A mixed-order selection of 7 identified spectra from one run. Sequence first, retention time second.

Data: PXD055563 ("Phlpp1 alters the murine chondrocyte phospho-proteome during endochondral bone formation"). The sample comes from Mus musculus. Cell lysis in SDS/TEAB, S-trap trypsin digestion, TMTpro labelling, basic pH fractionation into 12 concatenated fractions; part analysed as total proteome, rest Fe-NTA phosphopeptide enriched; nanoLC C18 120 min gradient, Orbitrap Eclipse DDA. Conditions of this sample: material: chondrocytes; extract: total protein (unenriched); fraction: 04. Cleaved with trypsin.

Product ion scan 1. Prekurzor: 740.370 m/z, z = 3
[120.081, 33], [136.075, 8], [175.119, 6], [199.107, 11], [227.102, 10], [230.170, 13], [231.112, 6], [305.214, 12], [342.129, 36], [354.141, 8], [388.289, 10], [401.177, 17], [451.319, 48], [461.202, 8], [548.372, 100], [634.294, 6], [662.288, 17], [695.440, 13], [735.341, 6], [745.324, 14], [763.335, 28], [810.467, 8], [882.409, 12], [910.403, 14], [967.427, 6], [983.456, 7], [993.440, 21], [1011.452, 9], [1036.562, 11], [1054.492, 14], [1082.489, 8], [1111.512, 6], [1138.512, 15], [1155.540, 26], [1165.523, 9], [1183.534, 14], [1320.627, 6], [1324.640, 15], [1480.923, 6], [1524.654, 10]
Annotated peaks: 120.081 is imm. F, 199.107 is internal TP, 227.102 is internal PE, 305.214 is whole tag, 342.129 is internal PED, 401.177 is b3, 451.319 is y1, 548.372 is y2, 634.294 is a6, 662.288 is b6, 695.440 is y3, 735.341 is a7, 745.324 is b7-H2O, 763.335 is b7, 810.467 is y4, 882.409 is a8, 910.403 is b8, 983.456 is a9, 993.440 is b9-H2O, 1011.452 is b9, 1036.562 is y6, 1054.492 is a10, 1082.489 is b10, 1155.540 is a11, 1165.523 is b11-H2O, 1183.534 is b11, 1524.654 is b14
Best match: REDGGFTFTATPEDFPK(tmtpro)
Confidence in the match: 0.99
Lower-ranked matches: nothing close
Eluted at 85.7 min

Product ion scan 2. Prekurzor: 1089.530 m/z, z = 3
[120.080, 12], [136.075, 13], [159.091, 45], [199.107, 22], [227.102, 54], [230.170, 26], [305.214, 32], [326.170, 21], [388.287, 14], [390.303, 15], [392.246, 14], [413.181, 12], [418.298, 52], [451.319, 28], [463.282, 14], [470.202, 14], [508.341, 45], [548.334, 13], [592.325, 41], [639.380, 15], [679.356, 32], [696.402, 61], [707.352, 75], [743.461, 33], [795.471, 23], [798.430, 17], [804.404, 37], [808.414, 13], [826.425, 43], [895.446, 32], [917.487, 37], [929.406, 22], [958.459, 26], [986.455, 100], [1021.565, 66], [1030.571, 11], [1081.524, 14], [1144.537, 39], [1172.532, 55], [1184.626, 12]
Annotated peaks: 120.080 is imm. F, 136.075 is imm. Y, 159.091 is imm. W, 199.107 is internal PE-CO, 227.102 is internal PE, 305.214 is whole tag, 326.170 is internal PEV, 392.246 is b1, 413.181 is internal WPE, 451.319 is y1, 463.282 is b2, 470.202 is internal PEWG, 508.341 is y2, 592.325 is b3, 639.380 is y3, 679.356 is b4, 696.402 is y4, 795.471 is y5, 798.430 is a5, 808.414 is b5-H2O, 826.425 is b5, 958.459 is a6, 986.455 is b6, 1021.565 is y7, 1144.537 is a7, 1172.532 is b7, 1184.626 is y8
Best match: (tmtpro)-SAESFC(cam)WPEWGLAEQYPEVGMGK(tmtpro)
Confidence in the match: 0.99
Lower-ranked matches: nothing close
Eluted at 116.3 min

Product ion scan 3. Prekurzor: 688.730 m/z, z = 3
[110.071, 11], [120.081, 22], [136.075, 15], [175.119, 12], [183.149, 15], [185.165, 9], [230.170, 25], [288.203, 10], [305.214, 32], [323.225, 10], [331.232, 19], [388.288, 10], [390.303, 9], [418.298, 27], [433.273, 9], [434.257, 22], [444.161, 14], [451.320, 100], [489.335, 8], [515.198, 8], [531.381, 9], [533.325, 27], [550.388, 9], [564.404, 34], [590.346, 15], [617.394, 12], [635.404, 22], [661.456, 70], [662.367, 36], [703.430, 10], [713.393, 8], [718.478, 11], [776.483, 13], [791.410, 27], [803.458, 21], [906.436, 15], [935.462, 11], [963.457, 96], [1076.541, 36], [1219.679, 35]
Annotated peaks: 305.214 is whole tag, 331.232 is y3²⁺, 434.257 is b1, 451.320 is y1, 533.325 is b2, 564.404 is y2, 661.456 is y3, 662.367 is b3, 776.483 is y4, 791.410 is b4, 906.436 is b5, 935.462 is a6, 963.457 is b6, 1076.541 is b7
Best match: (tmtpro)-EVEEN(deam)GIVLDPLK(tmtpro)
Confidence in the match: 0.99
Lower-ranked matches: nothing close
Eluted at 100.7 min

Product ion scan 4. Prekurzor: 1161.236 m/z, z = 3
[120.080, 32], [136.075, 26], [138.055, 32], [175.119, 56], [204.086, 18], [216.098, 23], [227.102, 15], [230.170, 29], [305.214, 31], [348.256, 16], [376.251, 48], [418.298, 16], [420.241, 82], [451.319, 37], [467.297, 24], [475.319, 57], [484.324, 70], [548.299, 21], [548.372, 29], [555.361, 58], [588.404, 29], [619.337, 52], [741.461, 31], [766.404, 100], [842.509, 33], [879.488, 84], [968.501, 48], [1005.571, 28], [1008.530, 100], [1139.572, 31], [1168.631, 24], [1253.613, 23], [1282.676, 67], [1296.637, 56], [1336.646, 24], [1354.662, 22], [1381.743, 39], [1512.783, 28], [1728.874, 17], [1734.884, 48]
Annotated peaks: 120.080 is imm. F, 136.075 is imm. Y, 175.119 is y1, 216.098 is internal NT, 305.214 is whole tag, 420.241 is b1, 467.297 is y4-NH3, 484.324 is y4, 548.299 is b2, 555.361 is y5, 619.337 is b3, 741.461 is y7, 766.404 is b4, 842.509 is y8, 879.488 is b5, 1005.571 is y9, 1008.530 is b6, 1139.572 is b7, 1168.631 is y10, 1253.613 is b8, 1282.676 is y11, 1336.646 is b9-H2O, 1354.662 is b9, 1381.743 is y12, 1512.783 is y13
Best match: (tmtpro)-N(deam)QAFIEMNTEEAANTMVNYYTSVAPVLR
Confidence in the match: 0.99
Lower-ranked matches: nothing close
Eluted at 126.8 min

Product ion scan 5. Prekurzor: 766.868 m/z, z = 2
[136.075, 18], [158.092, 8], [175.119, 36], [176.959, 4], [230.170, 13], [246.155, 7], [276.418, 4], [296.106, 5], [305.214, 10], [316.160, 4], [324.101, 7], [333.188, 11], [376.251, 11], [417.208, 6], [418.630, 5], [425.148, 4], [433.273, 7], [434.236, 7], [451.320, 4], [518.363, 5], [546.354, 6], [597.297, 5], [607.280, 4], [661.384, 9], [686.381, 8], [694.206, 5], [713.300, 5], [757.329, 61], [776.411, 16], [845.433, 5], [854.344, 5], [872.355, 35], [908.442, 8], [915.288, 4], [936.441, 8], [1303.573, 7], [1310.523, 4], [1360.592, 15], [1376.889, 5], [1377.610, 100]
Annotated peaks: 136.075 is imm. Y, 158.092 is y1-NH3, 175.119 is y1, 246.155 is y2, 296.106 is internal C(cam)Y-CO, 305.214 is whole tag, 316.160 is y3-NH3, 324.101 is internal C(cam)Y, 333.188 is y3, 376.251 is b1, 417.208 is y4-NH3, 425.148 is internal C(cam)YT, 433.273 is b2, 434.236 is y4, 518.363 is a3, 546.354 is b3, 597.297 is y5, 661.384 is b4, 757.329 is y6, 776.411 is b5, 854.344 is y7-H2O, 872.355 is y7, 908.442 is a6, 936.441 is b6
Best match: (tmtpro)-AGIDDC(cam)YTSAR
Confidence in the match: 0.99
Lower-ranked matches: nothing close
Eluted at 48.8 min

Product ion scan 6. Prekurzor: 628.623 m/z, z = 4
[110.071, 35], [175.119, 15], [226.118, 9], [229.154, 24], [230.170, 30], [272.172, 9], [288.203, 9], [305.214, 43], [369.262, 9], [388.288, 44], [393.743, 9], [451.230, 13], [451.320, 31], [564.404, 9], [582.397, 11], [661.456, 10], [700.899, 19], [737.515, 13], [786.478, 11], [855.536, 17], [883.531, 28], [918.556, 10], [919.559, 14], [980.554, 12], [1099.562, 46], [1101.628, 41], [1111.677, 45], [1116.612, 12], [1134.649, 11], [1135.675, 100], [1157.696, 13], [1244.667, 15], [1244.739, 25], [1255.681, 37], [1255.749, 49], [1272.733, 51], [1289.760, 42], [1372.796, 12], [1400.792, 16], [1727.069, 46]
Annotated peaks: 110.071 is imm. H, 229.154 is y2, 305.214 is whole tag, 369.262 is b1²⁺, 451.230 is internal QPPQ, 661.456 is y3, 700.899 is b6²⁺, 737.515 is b1, 786.478 is internal PQQK(tmtpro), 883.531 is internal PPQQK(tmtpro), 1111.677 is y7, 1135.675 is b4, 1244.739 is a5, 1272.733 is b5, 1372.796 is a6, 1400.792 is b6
Best match: (tmtpro)-K(tmtpro)PWDHQPPQQK(tmtpro)PL
Confidence in the match: 0.99
Lower-ranked matches: nothing close
Eluted at 65.4 min

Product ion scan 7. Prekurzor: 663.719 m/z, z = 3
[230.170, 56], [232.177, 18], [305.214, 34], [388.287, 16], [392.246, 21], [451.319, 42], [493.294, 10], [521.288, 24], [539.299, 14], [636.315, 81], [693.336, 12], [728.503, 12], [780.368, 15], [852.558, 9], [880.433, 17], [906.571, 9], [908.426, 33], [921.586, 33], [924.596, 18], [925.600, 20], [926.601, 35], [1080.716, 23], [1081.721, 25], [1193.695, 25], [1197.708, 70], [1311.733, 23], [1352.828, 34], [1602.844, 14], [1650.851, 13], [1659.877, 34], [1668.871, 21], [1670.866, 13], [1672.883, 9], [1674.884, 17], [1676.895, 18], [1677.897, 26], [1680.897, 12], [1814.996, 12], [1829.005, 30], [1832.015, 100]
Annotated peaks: 305.214 is whole tag, 392.246 is b1, 451.319 is y1, 493.294 is a2, 521.288 is b2, 636.315 is b3, 693.336 is b4, 780.368 is b5, 880.433 is a6, 908.426 is b6, 1081.721 is y4
Best match: (tmtpro)-SEN(deam)GSQPTK(tmtpro)K(tmtpro)
Confidence in the match: 0.99
Lower-ranked matches: nothing close
Eluted at 38.4 min